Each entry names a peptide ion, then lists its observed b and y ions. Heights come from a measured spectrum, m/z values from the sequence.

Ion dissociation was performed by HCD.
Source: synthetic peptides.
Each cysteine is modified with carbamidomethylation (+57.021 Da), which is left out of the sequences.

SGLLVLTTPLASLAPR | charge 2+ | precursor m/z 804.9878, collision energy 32
145.0608 / 1 (b2), 175.1190 / 1 (y1), 258.1448 / 91 (b3)
272.1717 / 10 (y2), 371.2289 / 67 (b4), 412.7531 / 3 (y8++)
463.2769 / 1 (y9++), 470.2973 / 40 (b5), 543.3250 / 7 (y5)
583.3813 / 9 (b6), 614.3621 / 5 (y6), 684.4291 / 3 (b7)
727.4461 / 3 (y7), 785.4767 / 1 (b8), 824.4988 / 98 (y8)
882.5295 / 2 (b9), 925.5466 / 45 (y9), 1026.5942 / 96 (y10)
1139.6783 / 100 (y11), 1238.7467 / 34 (y12), 1351.8308 / 3 (y13)

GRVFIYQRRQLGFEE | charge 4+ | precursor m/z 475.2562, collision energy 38
148.0604 / 100 (y1), 214.1299 / 10 (b2), 313.1983 / 7 (b3)
392.8965 / 10 (b9+++), 435.5827 / 11 (b10+++), 460.2667 / 24 (b4)
473.2773 / 8 (b11+++), 492.2845 / 72 (b12+++), 510.7905 / 4 (b8++)
541.3073 / 27 (b13+++), 573.3508 / 20 (b5), 584.3215 / 28 (b14+++)
588.8411 / 13 (b9++), 709.4124 / 4 (b11++), 719.8755 / 7 (y11++)
736.4141 / 4 (b6), 737.9232 / 21 (b12++)

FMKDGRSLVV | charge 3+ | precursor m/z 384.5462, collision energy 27
118.0863 / 89 (y1), 217.1547 / 5 (y2), 279.1162 / 21 (b2)
368.1840 / 3 (b6++), 411.7000 / 13 (b7++), 437.2613 / 3 (y8++)
468.2420 / 100 (b8++), 517.7762 / 46 (b9++), 522.2381 / 4 (b4)
745.4203 / 3 (y7), 822.3927 / 5 (b7), 935.4767 / 32 (b8)

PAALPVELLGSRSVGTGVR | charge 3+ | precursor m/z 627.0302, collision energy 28
169.0972 / 9 (b2), 175.1190 / 1 (y1), 240.1343 / 23 (b3)
353.2183 / 13 (b4), 450.2711 / 1 (b5), 488.2701 / 1 (y10++)
544.8122 / 1 (y11++), 601.3542 / 2 (y12++), 665.8755 / 2 (y13++)
678.3821 / 1 (b7), 715.4097 / 2 (y14++), 763.9361 / 100 (y15++)
820.4781 / 12 (y16++), 855.9967 / 28 (y17++), 891.5153 / 15 (y18++)

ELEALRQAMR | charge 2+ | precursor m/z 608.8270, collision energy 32
175.1190 / 84 (y1), 243.1339 / 51 (b2), 306.1594 / 8 (y2)
372.1765 / 10 (b3), 377.1966 / 10 (y3), 387.7238 / 3 (y6++)
423.2423 / 65 (y7++), 443.2137 / 6 (b4), 456.2509 / 2 (b8++)
487.7636 / 25 (y8++), 505.2551 / 23 (y4), 544.3057 / 100 (y9++)
661.3563 / 3 (y5), 712.3988 / 11 (b6), 774.4403 / 2 (y6)
840.4574 / 5 (b7), 845.4774 / 3 (y7), 911.4945 / 12 (b8)
974.5200 / 37 (y8), 1042.5350 / 37 (b9), 1087.6041 / 5 (y9)

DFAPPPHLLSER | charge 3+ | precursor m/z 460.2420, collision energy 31
175.1190 / 7 (y1), 263.1026 / 43 (b2), 334.1397 / 4 (b3)
377.7140 / 30 (y6++), 391.1936 / 7 (y3), 426.2403 / 30 (y7++)
474.7667 / 100 (y8++), 504.2776 / 14 (y4), 523.2931 / 45 (y9++)
558.8116 / 3 (y10++), 617.3617 / 16 (y5), 754.4206 / 10 (y6)
851.4734 / 44 (y7), 948.5261 / 45 (y8), 1045.5789 / 1 (y9)

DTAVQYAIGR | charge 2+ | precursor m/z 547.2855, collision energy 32
175.1190 / 6 (y1), 217.0819 / 13 (b2), 232.1404 / 14 (y2)
288.1190 / 26 (b3), 345.2245 / 7 (y3), 354.1954 / 1 (y6++)
387.1874 / 8 (b4), 403.7296 / 1 (y7++), 416.2616 / 25 (y4)
515.2460 / 1 (b5), 579.3250 / 60 (y5), 678.3093 / 1 (b6)
707.3835 / 100 (y6), 806.4519 / 41 (y7), 877.4890 / 28 (y8)